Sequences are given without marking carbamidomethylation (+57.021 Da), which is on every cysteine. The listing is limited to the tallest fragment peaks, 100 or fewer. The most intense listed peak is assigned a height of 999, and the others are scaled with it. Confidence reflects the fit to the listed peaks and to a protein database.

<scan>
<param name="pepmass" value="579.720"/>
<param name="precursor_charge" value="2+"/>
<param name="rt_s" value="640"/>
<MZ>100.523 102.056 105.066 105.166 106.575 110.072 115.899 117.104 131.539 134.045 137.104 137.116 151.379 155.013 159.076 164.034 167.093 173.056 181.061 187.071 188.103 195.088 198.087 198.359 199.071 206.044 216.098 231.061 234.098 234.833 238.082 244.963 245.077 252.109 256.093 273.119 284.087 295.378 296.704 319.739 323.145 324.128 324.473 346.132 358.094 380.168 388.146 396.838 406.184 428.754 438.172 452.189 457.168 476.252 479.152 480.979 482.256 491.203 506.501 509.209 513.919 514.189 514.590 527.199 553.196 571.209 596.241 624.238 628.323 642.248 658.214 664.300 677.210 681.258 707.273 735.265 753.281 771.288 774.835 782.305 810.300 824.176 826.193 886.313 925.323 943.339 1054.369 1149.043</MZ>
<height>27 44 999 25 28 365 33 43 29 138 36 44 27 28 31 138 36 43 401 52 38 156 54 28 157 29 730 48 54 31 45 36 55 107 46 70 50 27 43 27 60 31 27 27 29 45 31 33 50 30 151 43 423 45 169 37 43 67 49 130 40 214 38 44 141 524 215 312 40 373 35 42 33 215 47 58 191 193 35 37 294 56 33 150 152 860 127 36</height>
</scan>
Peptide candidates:
1. SQGDEAGGHGED (confident)
PTMs: none | Backbone bonds with an ion: 8 of 11 | Organism: Homo sapiens | Observed mass: 1157.425 Da | Order not fixed by the main ion series: S1-Q2, H9-E11
Fragment annotation: 943.339 (y10), 216.098 (b2), 571.209 (y6), 457.168 (y4), 642.248 (y7), 110.072 (immonium H), 624.238 (y7-H2O), 514.189 (y5), 771.288 (y8), 753.281 (y8-H2O), 199.071 (b2-NH3), 195.088 (int GH), 925.323 (y10-H2O), 886.313 (y9), 553.196 (y6-H2O), 134.045 (y1), 1054.369 (y11-NH3), 252.109 (int GGH), 273.119 (b3), 323.145 (int AGGH), 245.077 (y2-H2O), 198.087 (b2-H2O), 187.071 (int GE), 256.093 (b3-NH3), 102.056 (immonium E), 527.199 (y11-H2O^2), 173.056 (int GD), 188.103 (a2), 167.093 (int GH-CO), 159.076 (int GE-CO), 324.128 (int HGE), 388.146 (b4)

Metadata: The sample comes from Homo sapiens. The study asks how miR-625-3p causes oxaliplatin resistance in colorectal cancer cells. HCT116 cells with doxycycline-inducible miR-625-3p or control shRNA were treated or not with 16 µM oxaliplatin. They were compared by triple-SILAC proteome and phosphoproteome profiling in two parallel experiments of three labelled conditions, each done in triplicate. The sample: strain: HCT116; material: cells; medium: SILAC RPMI 1640 with dialysed fetal bovine serum; extract: TiO2 phosphopeptide enrichment; method: triple SILAC, Q Exactive DDA Top10 phosphoproteome. The fragments were produced by HCD.